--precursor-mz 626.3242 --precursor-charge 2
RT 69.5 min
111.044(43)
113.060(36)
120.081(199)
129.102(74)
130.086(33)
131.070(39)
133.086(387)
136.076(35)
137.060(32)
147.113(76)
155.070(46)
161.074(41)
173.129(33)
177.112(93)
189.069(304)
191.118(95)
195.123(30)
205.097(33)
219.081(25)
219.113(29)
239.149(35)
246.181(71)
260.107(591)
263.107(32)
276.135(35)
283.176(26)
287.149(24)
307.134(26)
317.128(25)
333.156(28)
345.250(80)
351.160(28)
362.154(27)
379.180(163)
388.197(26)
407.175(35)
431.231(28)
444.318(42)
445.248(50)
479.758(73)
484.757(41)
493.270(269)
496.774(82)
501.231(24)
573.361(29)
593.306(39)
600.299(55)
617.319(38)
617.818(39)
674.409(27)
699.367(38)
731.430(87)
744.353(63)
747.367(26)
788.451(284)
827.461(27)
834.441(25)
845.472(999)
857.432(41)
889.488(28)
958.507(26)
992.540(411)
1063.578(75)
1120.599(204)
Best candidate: unknown
Neutral mass: 1250.634 Da

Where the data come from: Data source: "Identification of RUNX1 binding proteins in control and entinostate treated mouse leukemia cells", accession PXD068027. The origin of the sample is Mus musculus. Sample details: strain: CM+ leukemia cells (Cbfb+/56M, Mx1-Cre+), mixed C57BL/6;129S background; material: leukemia cells, nuclear lysate; health: acute myeloid leukemia; treatment: vehicle (DMSO); time: 24 h; extract: anti-RUNX1 immunoprecipitation. Digestion of the proteins employed trypsin. Fragment spectra were generated by HCD and measured on Orbitrap Fusion Lumos.